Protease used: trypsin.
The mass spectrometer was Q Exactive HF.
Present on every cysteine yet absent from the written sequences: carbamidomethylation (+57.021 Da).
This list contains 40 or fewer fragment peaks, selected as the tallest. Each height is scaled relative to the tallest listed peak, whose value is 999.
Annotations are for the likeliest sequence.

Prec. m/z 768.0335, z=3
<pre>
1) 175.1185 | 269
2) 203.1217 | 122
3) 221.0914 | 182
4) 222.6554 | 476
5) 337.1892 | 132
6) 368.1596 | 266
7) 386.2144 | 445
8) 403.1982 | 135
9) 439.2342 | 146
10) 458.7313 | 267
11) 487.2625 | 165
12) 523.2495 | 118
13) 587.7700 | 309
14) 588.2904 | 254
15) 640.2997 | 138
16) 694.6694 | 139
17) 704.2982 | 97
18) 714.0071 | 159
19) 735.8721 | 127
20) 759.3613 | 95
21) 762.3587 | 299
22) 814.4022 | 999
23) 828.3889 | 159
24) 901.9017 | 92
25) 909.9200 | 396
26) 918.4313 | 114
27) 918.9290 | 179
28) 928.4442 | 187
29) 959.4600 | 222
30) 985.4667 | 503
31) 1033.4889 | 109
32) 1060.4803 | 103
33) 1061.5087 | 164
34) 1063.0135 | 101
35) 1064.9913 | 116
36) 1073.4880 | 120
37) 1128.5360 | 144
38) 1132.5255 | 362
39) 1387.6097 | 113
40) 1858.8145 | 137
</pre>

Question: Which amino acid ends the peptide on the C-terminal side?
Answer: Arginine (R)

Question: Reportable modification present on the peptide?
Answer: No.

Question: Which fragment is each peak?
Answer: 175.1185: y1, 222.6554: y3++, 337.1892: y5++, 458.7313: y7++, 523.2495: y8++, 587.7700: y9++, 918.4313: y14++, 694.6694: y16+++, 221.0914: b2, 368.1596: b3, 1128.5360: b9, 828.3889: y13-NH3++, 909.9200: y14-NH3++, 959.4600: y15-NH3++, 1061.5087: y17-NH3++, 762.3587: p-NH3+++, 918.9290: y14++ isotope

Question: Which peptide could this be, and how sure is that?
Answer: {"YGFVYINRDEENENDLRR": 0.99}